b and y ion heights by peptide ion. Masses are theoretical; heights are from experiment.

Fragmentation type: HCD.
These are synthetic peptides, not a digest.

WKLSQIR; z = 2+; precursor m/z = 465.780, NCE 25
175.119: 23 y(1)
288.203: 12 y(2)
315.182: 114 b(2)
372.740: 132 y(6)(2+)
416.262: 22 y(3)
428.266: 63 b(3)
503.294: 225 y(4)
515.298: 3 b(4)
616.378: 1000 y(5)
643.356: 4 b(5)
744.473: 121 y(6)

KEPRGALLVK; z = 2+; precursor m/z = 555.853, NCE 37
147.113: 806 y(1)
246.181: 387 y(2)
258.145: 59 b(2)
320.182: 31 b(6)(2+)
359.265: 43 y(3)
376.724: 156 b(7)(2+)
427.285: 357 y(8)(2+)
433.266: 315 b(8)(2+)
482.801: 81 b(9)(2+)
511.299: 42 b(4)
639.357: 71 b(6)
752.441: 496 b(7)
853.562: 415 y(8)
865.525: 1000 b(8)
964.594: 365 b(9)
982.604: 112 y(9)

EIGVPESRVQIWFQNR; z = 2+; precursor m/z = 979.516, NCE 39
175.119: 1000 y(1)
243.134: 322 b(2)
289.162: 159 y(2)
300.155: 777 b(3)
564.289: 318 y(4)
667.360: 663 y(10)(2+)
750.368: 545 y(5)
780.408: 306 y(12)(2+)
863.452: 264 y(6)
914.995: 143 y(15)(2+)
991.511: 444 y(7)
1090.579: 453 y(8)
1095.579: 170 b(10)

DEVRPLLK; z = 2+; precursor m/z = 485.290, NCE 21
147.113: 819 y(1)
245.077: 207 b(2)
260.197: 135 y(2)
344.145: 26 b(3)
355.695: 46 b(6)(2+)
363.255: 883 y(6)(2+)
412.237: 94 b(7)(2+)
427.777: 582 y(7)(2+)
470.334: 155 y(4)
500.246: 186 b(4)
626.435: 92 y(5)
710.383: 371 b(6)
725.503: 173 y(6)
823.467: 1000 b(7)

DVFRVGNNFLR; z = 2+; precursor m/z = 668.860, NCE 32
175.119: 358 y(1)
215.103: 114 b(2)
288.203: 34 y(2)
362.171: 22 b(3)
435.271: 19 y(3)
451.728: 30 b(8)(2+)
488.278: 33 y(8)(2+)
518.272: 80 b(4)
525.262: 26 b(9)(2+)
549.314: 25 y(4)
561.812: 78 y(9)(2+)
611.346: 1000 y(10)(2+)
617.341: 33 b(5)
663.357: 31 y(5)
674.362: 15 b(6)
720.379: 338 y(6)
788.405: 59 b(7)
819.447: 316 y(7)
902.448: 205 b(8)
1049.516: 163 b(9)
1162.600: 156 b(10)

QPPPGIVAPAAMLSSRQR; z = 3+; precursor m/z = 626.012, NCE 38
175.119: 408 y(1)
226.119: 105 b(2)
303.178: 35 y(2)
558.801: 523 y(10)(2+)
594.319: 444 y(11)(2+)
643.854: 604 y(12)(2+)
700.396: 142 y(13)(2+)
728.906: 553 y(14)(2+)
746.427: 34 y(6)
777.433: 1000 y(15)(2+)
825.959: 698 y(16)(2+)
1116.594: 227 y(10)
1286.700: 47 y(12)

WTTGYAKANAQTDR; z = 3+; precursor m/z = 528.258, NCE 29
175.119: 87 y(1)
288.134: 124 b(2)
290.146: 15 y(2)
295.648: 9 y(5)(2+)
352.670: 3 y(6)(2+)
388.188: 4 y(7)(2+)
389.182: 3 b(3)
391.194: 86 y(3)
440.222: 4 b(8)(2+)
452.236: 90 y(8)(2+)
487.754: 176 y(9)(2+)
497.243: 4 b(9)(2+)
519.252: 79 y(4)
569.286: 120 y(10)(2+)
590.289: 83 y(5)
597.797: 375 y(11)(2+)
648.321: 1000 y(12)(2+)
680.304: 4 b(6)
698.844: 509 y(13)(2+)
704.332: 143 y(6)
704.828: 9 b(13)(2+)
775.369: 213 y(7)
903.464: 64 y(8)
974.501: 48 y(9)
1137.565: 4 y(10)
1194.586: 5 y(11)

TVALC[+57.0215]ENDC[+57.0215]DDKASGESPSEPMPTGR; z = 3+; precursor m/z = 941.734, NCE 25
175.119: 16 y(1)
201.123: 704 b(2)
215.624: 11 y(4)(2+)
232.140: 41 y(2)
272.160: 885 b(3)
329.671: 83 y(6)(2+)
333.188: 18 y(3)
385.245: 259 b(4)
430.241: 339 y(4)
486.234: 598 y(9)(2+)
529.750: 280 y(10)(2+)
545.275: 65 b(5)
561.281: 39 y(5)
622.782: 32 y(12)(2+)
658.334: 879 y(6)
666.298: 68 y(13)(2+)
674.318: 40 b(6)
701.817: 18 y(14)(2+)
711.287: 18 b(12)(2+)
746.806: 47 b(13)(2+)
765.865: 72 y(15)(2+)
787.377: 97 y(7)
788.361: 43 b(7)
790.322: 72 b(14)(2+)
818.833: 20 b(15)(2+)
823.378: 96 y(16)(2+)
874.409: 102 y(8)
880.891: 50 y(17)(2+)
883.354: 156 b(16)(2+)
903.388: 52 b(8)
926.870: 191 b(17)(2+)
960.907: 160 y(18)(2+)
971.461: 882 y(9)
975.396: 31 b(18)(2+)
1018.420: 167 y(19)(2+)
1018.912: 138 b(19)(2+)
1058.494: 289 y(10)
1075.442: 351 y(20)(2+)
1083.433: 77 b(20)(2+)
1131.960: 60 b(21)(2+)
1139.963: 455 y(21)(2+)
1178.445: 32 b(10)
1187.536: 56 y(11)
1197.480: 29 b(22)(2+)
1219.978: 1000 y(22)(2+)
1244.558: 141 y(12)
1276.520: 387 y(23)(2+)
1293.472: 47 b(11)
1312.039: 917 y(24)(2+)
1331.590: 109 y(13)
1361.573: 16 y(25)(2+)
1402.627: 46 y(14)
1421.567: 14 b(12)
1492.604: 42 b(13)
1530.722: 19 y(15)
1579.636: 30 b(14)
1645.749: 11 y(16)
1765.700: 31 b(16)
1852.732: 71 b(17)

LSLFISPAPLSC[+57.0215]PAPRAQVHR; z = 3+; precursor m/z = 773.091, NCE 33
175.119: 182 y(1)
201.123: 108 b(2)
314.207: 72 b(3)
461.276: 99 b(4)
516.297: 30 y(9)(2+)
639.828: 39 y(11)(2+)
744.896: 181 y(13)(2+)
780.415: 74 y(14)(2+)
828.941: 861 y(15)(2+)
872.457: 1000 y(16)(2+)
928.999: 399 y(17)(2+)
1002.533: 185 y(18)(2+)
1003.548: 53 b(19)(2+)

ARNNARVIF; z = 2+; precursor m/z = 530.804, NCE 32
166.086: 555 y(1)
228.146: 187 b(2)
279.170: 312 y(2)
342.188: 744 b(3)
391.723: 447 b(7)(2+)
448.265: 1000 b(8)(2+)
456.231: 104 b(4)
527.268: 97 b(5)
534.340: 64 y(4)
605.377: 198 y(5)
719.420: 201 y(6)
833.463: 696 y(7)

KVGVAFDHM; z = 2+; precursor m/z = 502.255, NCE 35
150.058: 285 y(1)
228.171: 344 b(2)
285.192: 62 b(3)
287.117: 1000 y(2)
384.261: 120 b(4)
402.144: 781 y(3)
427.730: 543 b(8)(2+)
455.298: 58 b(5)
549.213: 439 y(4)
602.366: 83 b(6)
620.250: 465 y(5)
717.393: 342 b(7)
719.318: 66 y(6)
776.340: 701 y(7)
854.452: 56 b(8)
875.408: 250 y(8)

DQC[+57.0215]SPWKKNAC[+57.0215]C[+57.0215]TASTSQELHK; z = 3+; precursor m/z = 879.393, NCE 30
147.113: 193 y(1)
244.093: 978 b(2)
284.172: 660 y(2)
397.256: 273 y(3)
404.123: 525 b(3)
491.155: 183 b(4)
526.298: 134 y(4)
741.389: 345 y(6)
768.313: 114 b(12)(2+)
803.851: 103 y(14)(2+)
842.437: 309 y(7)
867.898: 118 y(15)(2+)
929.469: 732 y(8)
931.946: 240 y(16)(2+)
1000.506: 524 y(9)
1073.512: 1000 y(18)(2+)
1101.553: 357 y(10)
1117.028: 347 y(19)(2+)
1120.462: 213 b(19)(2+)
1197.043: 303 y(20)(2+)
1261.584: 144 y(11)

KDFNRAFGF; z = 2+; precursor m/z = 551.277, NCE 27
166.086: 322 y(1)
223.108: 133 y(2)
244.129: 88 b(2)
253.124: 15 b(4)(2+)
331.174: 15 b(5)(2+)
370.176: 49 y(3)
391.198: 31 b(3)
440.227: 230 b(7)(2+)
468.738: 169 b(8)(2+)
597.314: 45 y(5)
661.342: 39 b(5)
711.357: 130 y(6)
732.379: 65 b(6)
858.426: 518 y(7)
879.447: 84 b(7)
936.469: 66 b(8)
973.453: 1000 y(8)

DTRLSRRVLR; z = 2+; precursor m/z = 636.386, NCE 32
175.119: 144 y(1)
217.082: 27 b(2)
288.203: 25 y(2)
373.183: 23 b(3)
387.271: 25 y(3)
443.254: 23 b(7)(2+)
528.349: 35 y(8)(2+)
543.373: 24 y(4)
549.331: 192 b(9)(2+)
573.299: 19 b(5)
578.873: 1000 y(9)(2+)
729.400: 25 b(6)
1097.654: 21 b(9)